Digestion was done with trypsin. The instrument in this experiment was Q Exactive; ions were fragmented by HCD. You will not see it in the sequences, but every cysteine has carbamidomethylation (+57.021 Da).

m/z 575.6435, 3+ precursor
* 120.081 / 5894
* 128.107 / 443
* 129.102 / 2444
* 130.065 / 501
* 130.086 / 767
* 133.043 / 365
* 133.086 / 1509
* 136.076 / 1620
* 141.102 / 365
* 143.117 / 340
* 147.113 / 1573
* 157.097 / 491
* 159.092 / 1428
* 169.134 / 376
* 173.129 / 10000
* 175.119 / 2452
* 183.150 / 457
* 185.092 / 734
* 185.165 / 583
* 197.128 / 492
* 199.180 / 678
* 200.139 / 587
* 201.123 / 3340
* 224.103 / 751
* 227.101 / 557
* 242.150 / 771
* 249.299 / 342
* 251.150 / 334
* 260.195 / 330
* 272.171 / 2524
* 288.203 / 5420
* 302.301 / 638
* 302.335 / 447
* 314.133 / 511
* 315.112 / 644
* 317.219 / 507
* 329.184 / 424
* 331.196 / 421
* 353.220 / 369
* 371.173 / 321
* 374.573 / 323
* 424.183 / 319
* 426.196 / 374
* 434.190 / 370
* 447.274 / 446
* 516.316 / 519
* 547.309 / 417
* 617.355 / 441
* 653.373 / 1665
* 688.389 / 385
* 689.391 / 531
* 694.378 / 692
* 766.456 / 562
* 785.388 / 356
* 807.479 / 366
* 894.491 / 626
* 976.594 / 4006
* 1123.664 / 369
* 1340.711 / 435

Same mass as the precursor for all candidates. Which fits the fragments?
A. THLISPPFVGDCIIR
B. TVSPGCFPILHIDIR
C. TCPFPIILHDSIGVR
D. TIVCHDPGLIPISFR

Option B. Totals of matched b and y ions: 2 for A, 9 for B, 1 for C and 1 for D.

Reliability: 0.99
Identified fragments: 120.081 -> imm. F | 133.043 -> imm. C(cam) | 157.097 -> int. SP-28 | 173.129 -> a2 | 175.119 -> y1 | 185.092 -> int. SP | 201.123 -> b2 | 251.150 -> int. LH | 288.203 -> y2 | 315.112 -> int. PGC | 516.316 -> y4 | 653.373 -> y5 | 766.456 -> y6 | 976.594 -> y8 | 1123.664 -> y9 | 1340.711 -> y11